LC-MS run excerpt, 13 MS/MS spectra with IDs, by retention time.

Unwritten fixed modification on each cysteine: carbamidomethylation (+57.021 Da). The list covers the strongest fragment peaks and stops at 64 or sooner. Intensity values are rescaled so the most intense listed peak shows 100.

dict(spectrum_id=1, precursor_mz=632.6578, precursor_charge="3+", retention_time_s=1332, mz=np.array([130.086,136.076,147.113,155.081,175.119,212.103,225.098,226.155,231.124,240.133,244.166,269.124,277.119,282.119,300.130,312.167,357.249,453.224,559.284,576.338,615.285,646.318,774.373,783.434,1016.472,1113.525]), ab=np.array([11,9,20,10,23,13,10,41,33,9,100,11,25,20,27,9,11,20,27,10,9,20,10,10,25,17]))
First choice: KNPAASTLPGGGAQSPSAER (prob. 0.90)
Calculated monoisotopic mass: 1894.9497 Da; Cleavages seen: 6 of 19; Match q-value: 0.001; Organism: Equus caballus; Residues the ladder does not order: K1-L8, G10-A13, P16-E19
Labelled peaks:
- 175.12: y1+
- 212.10: internal PGG
- 240.13: internal PAA
- 269.12: internal PGGG
- 559.28: y5+
- 646.32: y6+
- 774.37: y7+
- 783.43: b8+
- 1016.47: y11+
- 1113.53: y12+

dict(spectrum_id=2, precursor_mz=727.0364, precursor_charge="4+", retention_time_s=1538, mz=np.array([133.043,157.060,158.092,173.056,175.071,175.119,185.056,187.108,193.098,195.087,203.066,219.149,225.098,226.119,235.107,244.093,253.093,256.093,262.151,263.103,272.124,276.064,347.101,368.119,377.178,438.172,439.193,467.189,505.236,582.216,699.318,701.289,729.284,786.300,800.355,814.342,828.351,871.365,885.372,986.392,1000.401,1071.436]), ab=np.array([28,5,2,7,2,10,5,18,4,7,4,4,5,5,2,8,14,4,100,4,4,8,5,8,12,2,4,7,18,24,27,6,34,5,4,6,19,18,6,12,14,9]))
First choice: DVDHDFVGDACDSDQDKDGDGHQDSR (prob. 0.99)
Calculated monoisotopic mass: 2904.1125 Da; Cleavages seen: 15 of 25; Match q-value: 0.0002; Organism: Equus caballus; Residues the ladder does not order: D1-H4, C11-K17, G21-H22
Labelled peaks:
- 133.04: immonium C(cam)
- 158.09: y1-NH3+
- 173.06: internal GD
- 175.07: internal DS-CO
- 175.12: y1+
- 185.06: internal DS-H2O
- 187.11: a2+
- 195.09: internal GH
- 203.07: internal DS
- 225.10: internal DH-CO
- 235.11: internal DF-CO
- 244.09: internal DQ
- 253.09: internal DH
- 262.15: y2+
- 263.10: internal DF
- 272.12: internal VGD
- 276.06: internal CD
- 347.10: internal DAC
- 368.12: internal DHD
- 377.18: y3+
- 438.17: internal DGHQ
- 439.19: a4+
- 467.19: b4+
- 505.24: y4+
- 582.22: b5+
- 699.32: y6+
- 701.29: a6+
- 729.28: b6+
- 800.36: a7+
- 814.34: y7+
- 828.35: b7+
- 871.37: y8+
- 885.37: b8+
- 986.39: y9+
- 1000.40: b9+
- 1071.44: b10+

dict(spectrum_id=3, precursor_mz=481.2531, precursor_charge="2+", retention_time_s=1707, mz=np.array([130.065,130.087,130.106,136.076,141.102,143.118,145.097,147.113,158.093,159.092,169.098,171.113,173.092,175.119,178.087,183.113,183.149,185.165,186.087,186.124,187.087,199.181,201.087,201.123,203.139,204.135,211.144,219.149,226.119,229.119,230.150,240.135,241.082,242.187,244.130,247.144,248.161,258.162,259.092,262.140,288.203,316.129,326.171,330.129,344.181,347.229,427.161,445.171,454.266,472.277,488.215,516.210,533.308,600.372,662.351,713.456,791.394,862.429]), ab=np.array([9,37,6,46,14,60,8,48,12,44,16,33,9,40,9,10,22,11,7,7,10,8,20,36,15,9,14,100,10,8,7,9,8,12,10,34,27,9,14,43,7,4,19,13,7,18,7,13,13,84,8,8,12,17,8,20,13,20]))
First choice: VAEEWVTK (prob. 0.99)
Calculated monoisotopic mass: 960.4916 Da; Cleavages seen: 7 of 7; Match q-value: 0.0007; Organism: Equus caballus; Residues the ladder does not order: none
Labelled peaks:
- 130.09: y1-NH3+
- 143.12: a2+
- 147.11: y1+
- 159.09: immonium W
- 171.11: b2+
- 230.15: y2-H2O+
- 248.16: y2+
- 330.13: internal AEE
- 347.23: y3+
- 427.16: internal EEW-H2O
- 445.17: internal EEW
- 516.21: internal AEEW
- 533.31: y4+
- 662.35: y5+
- 791.39: y6+
- 862.43: y7+

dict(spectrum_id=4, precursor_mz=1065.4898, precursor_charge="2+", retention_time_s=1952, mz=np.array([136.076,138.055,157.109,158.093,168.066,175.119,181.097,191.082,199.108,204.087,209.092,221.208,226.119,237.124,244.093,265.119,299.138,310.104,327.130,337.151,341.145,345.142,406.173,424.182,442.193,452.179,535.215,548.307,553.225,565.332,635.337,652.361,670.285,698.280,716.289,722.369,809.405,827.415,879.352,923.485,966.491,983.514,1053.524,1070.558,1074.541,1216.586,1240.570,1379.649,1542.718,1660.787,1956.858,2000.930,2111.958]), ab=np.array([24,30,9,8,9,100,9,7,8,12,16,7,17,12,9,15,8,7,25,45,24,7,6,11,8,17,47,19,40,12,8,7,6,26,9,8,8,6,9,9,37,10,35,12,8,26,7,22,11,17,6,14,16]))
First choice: EPQDTYYYSPFSSPHRR (prob. 0.90)
Calculated monoisotopic mass: 2128.9603 Da; Cleavages seen: 7 of 16; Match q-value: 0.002; Organism: Equus caballus; Residues the ladder does not order: P2-D4, T5-Y8, P10-S12, P14-R16
Labelled peaks:
- 136.08: immonium Y
- 157.11: y1-H2O+
- 158.09: y1-NH3+
- 175.12: y1+
- 199.11: a2+
- 209.09: b2-H2O+
- 226.12: internal PQ
- 237.12: internal TY-CO
- 244.09: internal QD
- 265.12: internal TY
- 327.13: internal QDT-H2O
- 337.15: b3-H2O+
- 341.15: internal PQD
- 345.14: internal QDT
- 442.19: internal PQDT
- 452.18: b4-H2O+
- 548.31: y4-NH3+
- 553.23: b5-H2O+
- 565.33: y4+
- 635.34: y5-NH3+
- 652.36: y5+
- 716.29: b6-H2O+
- 722.37: y6-NH3+
- 879.35: b7-H2O+
- 966.49: y8-NH3+
- 983.51: y8+
- 1053.52: y9-NH3+
- 1070.56: y9+
- 1216.59: y10-NH3+
- 1379.65: y11-NH3+
- 1542.72: y12-NH3+
- 1660.79: y13+
- 2000.93: y16+

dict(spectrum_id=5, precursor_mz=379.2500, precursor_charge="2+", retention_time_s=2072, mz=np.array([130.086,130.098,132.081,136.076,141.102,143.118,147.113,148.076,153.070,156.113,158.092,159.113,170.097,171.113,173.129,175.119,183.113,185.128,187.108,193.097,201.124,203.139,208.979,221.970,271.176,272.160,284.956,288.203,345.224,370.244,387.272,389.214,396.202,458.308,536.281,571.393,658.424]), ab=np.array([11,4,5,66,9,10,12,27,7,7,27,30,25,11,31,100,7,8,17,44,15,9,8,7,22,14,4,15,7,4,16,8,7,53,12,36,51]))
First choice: VSIAVLR (prob. 0.99)
Calculated monoisotopic mass: 756.4858 Da; Cleavages seen: 6 of 6; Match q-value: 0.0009; Organism: Equus caballus; Residues the ladder does not order: none
Labelled peaks:
- 143.12: internal AV-CO
- 158.09: y1-NH3+
- 159.11: a2+
- 171.11: internal AV
- 173.13: internal SI-CO
- 175.12: y1+
- 183.11: internal SI-H2O
- 185.13: internal IA
- 187.11: b2+
- 201.12: internal SI
- 271.18: y2-NH3+
- 272.16: internal SIA
- 288.20: y2+
- 370.24: prec-H2O++
- 387.27: y3+
- 458.31: y4+
- 571.39: y5+
- 658.42: y6+

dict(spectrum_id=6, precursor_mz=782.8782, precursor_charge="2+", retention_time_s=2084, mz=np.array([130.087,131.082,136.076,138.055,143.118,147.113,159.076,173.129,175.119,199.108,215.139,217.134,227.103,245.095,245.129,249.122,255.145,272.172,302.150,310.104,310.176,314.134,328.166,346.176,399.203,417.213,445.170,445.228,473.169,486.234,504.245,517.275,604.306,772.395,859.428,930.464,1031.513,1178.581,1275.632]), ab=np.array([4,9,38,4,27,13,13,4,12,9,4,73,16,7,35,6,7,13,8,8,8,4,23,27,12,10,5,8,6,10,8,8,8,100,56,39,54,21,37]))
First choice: SAMPFTASPASSSAPR (prob. 0.99)
Calculated monoisotopic mass: 1563.7351 Da; Cleavages seen: 11 of 15; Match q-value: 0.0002; Organism: Equus caballus; Residues the ladder does not order: S1-A2, P9-A10, S12-A14
Labelled peaks:
- 131.08: a2+
- 159.08: b2+
- 175.12: y1+
- 217.13: internal PF-CO
- 245.13: internal PF
- 249.12: internal FT
- 255.15: y2-NH3+
- 272.17: y2+
- 328.17: internal PFT-H2O
- 346.18: internal PFT
- 417.21: internal PFTA
- 504.25: internal PFTAS
- 517.28: y5+
- 604.31: y6+
- 772.40: y8+
- 859.43: y9+
- 930.46: y10+
- 1031.51: y11+
- 1178.58: y12+
- 1275.63: y13+

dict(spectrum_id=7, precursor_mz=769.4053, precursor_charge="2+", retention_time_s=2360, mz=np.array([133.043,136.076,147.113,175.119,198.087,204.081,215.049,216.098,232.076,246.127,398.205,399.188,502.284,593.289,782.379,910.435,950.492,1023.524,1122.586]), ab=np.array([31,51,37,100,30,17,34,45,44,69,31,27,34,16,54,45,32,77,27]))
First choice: QSSLVLQGTNFSTR (prob. 0.90)
Calculated monoisotopic mass: 1536.7896 Da; Cleavages seen: 6 of 13; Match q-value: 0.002; Organism: Equus caballus; Residues the ladder does not order: Q1-S2, S3-L4, G8-T13
Labelled peaks:
- 175.12: y1+
- 198.09: b2-H2O+
- 216.10: b2+
- 398.21: b4-H2O+
- 399.19: b4-NH3+
- 782.38: y7+
- 910.44: y8+
- 1023.52: y9+
- 1122.59: y10+

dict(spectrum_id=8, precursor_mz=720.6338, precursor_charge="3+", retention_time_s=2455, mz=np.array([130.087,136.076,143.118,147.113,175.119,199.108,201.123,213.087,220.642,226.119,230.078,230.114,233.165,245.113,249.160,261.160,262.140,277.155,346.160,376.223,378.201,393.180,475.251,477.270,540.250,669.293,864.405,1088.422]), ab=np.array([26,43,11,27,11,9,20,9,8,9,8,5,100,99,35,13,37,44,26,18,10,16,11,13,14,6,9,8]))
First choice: FLDNSTEHQCMQEFMDK (prob. 0.90)
Calculated monoisotopic mass: 2158.8758 Da; Cleavages seen: 7 of 16; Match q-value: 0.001; Organism: Equus caballus; Residues the ladder does not order: F1-L2, D3-Q9, C10-Q12
Labelled peaks:
- 130.09: y1-NH3+
- 147.11: y1+
- 230.08: internal DN
- 233.17: a2+
- 245.11: y2-NH3+
- 261.16: b2+
- 262.14: y2+
- 393.18: y3+
- 540.25: y4+
- 669.29: y5+
- 1088.42: y8+

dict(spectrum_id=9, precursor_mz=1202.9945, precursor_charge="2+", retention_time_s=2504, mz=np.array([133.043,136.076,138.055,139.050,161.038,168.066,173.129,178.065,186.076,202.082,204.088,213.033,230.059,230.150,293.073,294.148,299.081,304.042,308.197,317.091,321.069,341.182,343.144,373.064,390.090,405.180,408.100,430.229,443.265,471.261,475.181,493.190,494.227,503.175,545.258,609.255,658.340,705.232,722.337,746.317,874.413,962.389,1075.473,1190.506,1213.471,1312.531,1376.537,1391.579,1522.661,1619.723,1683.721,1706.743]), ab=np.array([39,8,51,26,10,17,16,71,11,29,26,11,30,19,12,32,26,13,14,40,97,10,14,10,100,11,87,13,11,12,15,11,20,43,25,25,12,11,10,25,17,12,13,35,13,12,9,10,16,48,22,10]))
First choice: CCSINSPPLYCDSEIDAEM(+15.99)K (prob. 0.90)
Calculated monoisotopic mass: 2403.9691 Da; Cleavages seen: 9 of 19; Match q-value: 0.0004; Organism: Equus caballus; Residues the ladder does not order: I4-S6, P7-L9, C11-E14, A17-E18, M19-K20
Labelled peaks:
- 133.04: a1+
- 136.08: immonium Y
- 202.08: internal NS
- 230.15: y2-CH4SO+
- 293.07: a2+
- 294.15: y2+
- 308.20: internal PPL
- 321.07: b2+
- 390.09: b3-H2O+
- 405.18: y3-H2O+
- 408.10: b3+
- 430.23: y4-CH4SO+
- 471.26: internal PPLY
- 494.23: y4+
- 503.18: b4-H2O+
- 545.26: y5-CH4SO+
- 609.26: y5+
- 658.34: y6-CH4SO+
- 705.23: b6-NH3+
- 722.34: y6+
- 746.32: internal PPLYCD
- 874.41: y8-CH4SO+
- 1213.47: y10+
- 1312.53: y11-CH4SO+
- 1376.54: y11+
- 1619.72: y14-CH4SO+
- 1683.72: y14+

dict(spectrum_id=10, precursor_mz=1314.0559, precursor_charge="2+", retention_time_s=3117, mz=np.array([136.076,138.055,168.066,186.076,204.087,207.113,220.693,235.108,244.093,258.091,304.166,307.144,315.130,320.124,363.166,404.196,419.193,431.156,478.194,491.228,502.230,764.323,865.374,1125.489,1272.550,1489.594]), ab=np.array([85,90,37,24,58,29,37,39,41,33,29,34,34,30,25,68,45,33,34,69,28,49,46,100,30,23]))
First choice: YAQDFGVVEEGCFPYTGTDSPCK (prob. 0.99)
Calculated monoisotopic mass: 2626.0992 Da; Cleavages seen: 11 of 22; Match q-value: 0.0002; Residues the ladder does not order: Y1-A2, F5-E10, G11-C12, P14-Y15, G17-D19, C22-K23
Labelled peaks:
- 136.08: immonium Y
- 207.11: a2+
- 235.11: b2+
- 244.09: internal QD
- 258.09: internal PC
- 304.17: internal FGV
- 307.14: y2+
- 315.13: internal AQD
- 320.12: internal DFG
- 363.17: b3+
- 404.20: y3+
- 419.19: internal DFGV
- 478.19: b4+
- 491.23: y4+
- 764.32: y7+
- 865.37: y8+
- 1125.49: y10+
- 1272.55: y11+
- 1489.59: y13+

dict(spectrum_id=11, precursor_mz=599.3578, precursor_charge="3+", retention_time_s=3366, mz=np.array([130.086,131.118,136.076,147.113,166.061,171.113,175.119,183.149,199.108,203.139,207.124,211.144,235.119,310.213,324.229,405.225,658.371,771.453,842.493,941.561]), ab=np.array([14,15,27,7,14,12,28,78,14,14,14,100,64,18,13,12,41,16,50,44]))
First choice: LPLVPTPHVALPCLLR (prob. 0.90)
Calculated monoisotopic mass: 1795.0542 Da; Cleavages seen: 7 of 15; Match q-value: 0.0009; Organism: Equus caballus; Residues the ladder does not order: L1-P2, V4-H8, P12-L15
Labelled peaks:
- 171.11: internal VA
- 175.12: y1+
- 183.15: a2+
- 199.11: internal PT
- 207.12: internal PH-CO
- 211.14: b2+
- 235.12: internal PH
- 310.21: internal PLV
- 324.23: b3+
- 405.23: internal PHVA
- 658.37: y5+
- 771.45: y6+
- 842.49: y7+
- 941.56: y8+

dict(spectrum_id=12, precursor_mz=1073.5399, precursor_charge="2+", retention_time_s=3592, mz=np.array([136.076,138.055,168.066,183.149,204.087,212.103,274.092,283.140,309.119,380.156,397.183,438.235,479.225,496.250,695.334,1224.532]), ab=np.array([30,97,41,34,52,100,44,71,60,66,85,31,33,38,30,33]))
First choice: NPNAVLTLVDDDLAQEYQK (prob. 0.90)
Calculated monoisotopic mass: 2145.0590 Da; Cleavages seen: 6 of 18; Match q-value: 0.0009; Organism: Equus caballus; Residues the ladder does not order: N1-P2, N3-A4, L6-V9, D10-A14, Q15-E16, Y17-K19
Labelled peaks:
- 136.08: immonium Y
- 212.10: b2+
- 283.14: internal PNA
- 309.12: b3-NH3+
- 380.16: b4-NH3+
- 397.18: b4+
- 438.24: y3+
- 479.23: b5-NH3+
- 496.25: b5+
- 695.33: y5+
- 1224.53: y10+

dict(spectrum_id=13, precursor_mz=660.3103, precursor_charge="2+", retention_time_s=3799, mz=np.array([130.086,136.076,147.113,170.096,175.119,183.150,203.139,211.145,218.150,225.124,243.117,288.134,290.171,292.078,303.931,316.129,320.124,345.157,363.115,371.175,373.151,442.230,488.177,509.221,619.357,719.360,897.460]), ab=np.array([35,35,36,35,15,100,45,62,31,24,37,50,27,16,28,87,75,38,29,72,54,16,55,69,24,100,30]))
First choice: (-17.03)-QGFGDLPICMAK (prob. 0.99)
Calculated monoisotopic mass: 1318.6050 Da; Cleavages seen: 7 of 11; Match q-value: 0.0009; Organism: Equus caballus; Residues the ladder does not order: Q1-F3, P7-I8, C9-M10
Labelled peaks:
- 130.09: y1-NH3+
- 147.11: y1+
- 183.15: internal LP-CO
- 211.15: internal LP
- 218.15: y2+
- 288.13: a3+
- 292.08: internal CM
- 316.13: b3+
- 320.12: internal FGD
- 345.16: a4+
- 363.12: internal CMA
- 371.18: internal PIC
- 373.15: b4+
- 488.18: b5+
- 509.22: y4+
- 719.36: y6+

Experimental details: The biological material was derived from Equus caballus. Digested with trypsin. Spectra from Q Exactive.